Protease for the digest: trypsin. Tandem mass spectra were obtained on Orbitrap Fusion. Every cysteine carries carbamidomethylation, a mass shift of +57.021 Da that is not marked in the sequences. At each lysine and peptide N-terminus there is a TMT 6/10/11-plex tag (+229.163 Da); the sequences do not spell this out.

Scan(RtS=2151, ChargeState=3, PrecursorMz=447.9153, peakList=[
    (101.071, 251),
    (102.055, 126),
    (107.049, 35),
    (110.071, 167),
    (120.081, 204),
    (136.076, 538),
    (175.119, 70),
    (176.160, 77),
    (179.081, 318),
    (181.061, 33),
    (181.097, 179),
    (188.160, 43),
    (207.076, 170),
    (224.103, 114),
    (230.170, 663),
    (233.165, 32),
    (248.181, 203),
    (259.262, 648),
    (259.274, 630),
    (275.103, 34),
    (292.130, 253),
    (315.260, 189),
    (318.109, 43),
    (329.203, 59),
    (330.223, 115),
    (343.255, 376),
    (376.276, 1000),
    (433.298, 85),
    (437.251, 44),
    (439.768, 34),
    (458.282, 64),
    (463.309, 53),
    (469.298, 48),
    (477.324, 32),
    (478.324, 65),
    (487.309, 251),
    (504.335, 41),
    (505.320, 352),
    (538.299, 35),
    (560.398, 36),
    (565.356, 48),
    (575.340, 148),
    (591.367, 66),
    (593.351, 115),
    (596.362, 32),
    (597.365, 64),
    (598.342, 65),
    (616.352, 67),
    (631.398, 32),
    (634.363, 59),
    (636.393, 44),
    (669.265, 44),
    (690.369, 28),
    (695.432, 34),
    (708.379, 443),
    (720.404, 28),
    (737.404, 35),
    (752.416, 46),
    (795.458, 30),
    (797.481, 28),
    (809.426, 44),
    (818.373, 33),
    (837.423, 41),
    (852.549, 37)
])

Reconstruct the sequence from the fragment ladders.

At charge 3+, a precursor m/z of 447.9153 gives a neutral mass of 1340.724 Da.

y series | from C-terminus | start H2O + H+ (19.018):
y1 376.276: +357.258 = K(+229.16)
y2 505.320: +129.044 = E
y3 634.363: +129.043 = E
Last y ion to MH+: 707.37 = residues not identified by this step

Take a proton (1.007) as the start and read the b series from the N-terminus:
b1 343.255: +342.248 = L/I with the terminal +229.16
b3 593.351: +250.096 = tentatively S + Y, order unknown
b4 708.379: +115.028 = D
b5 837.423: +129.044 = E
Step from the final b ion to the whole peptide (MH+ - H2O): 486.30 = tentatively E + K(+229.16), order unknown

The steps fix L[250.096]DEEK, where a mass stands for residues that they leave open. L stands for leucine or isoleucine, which have the same mass.

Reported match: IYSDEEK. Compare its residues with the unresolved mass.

YS accounts for the 250.096 gap (calc. 250.095).
The peptide's calculated mass is 1340.723 Da.

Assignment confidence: high, 95%
Labelled peaks:
mz,ion
376.28,y1
230.17,intact tag
136.08,immonium Y
708.38,b4
343.26,b1
505.32,y2
487.31,y2-18
315.26,a1
575.34,b3-18
102.06,immonium E
593.35,b3
616.35,y3-18
478.32,a2
634.36,y3
565.36,a3
809.43,a5
837.42,b5
690.37,b4-18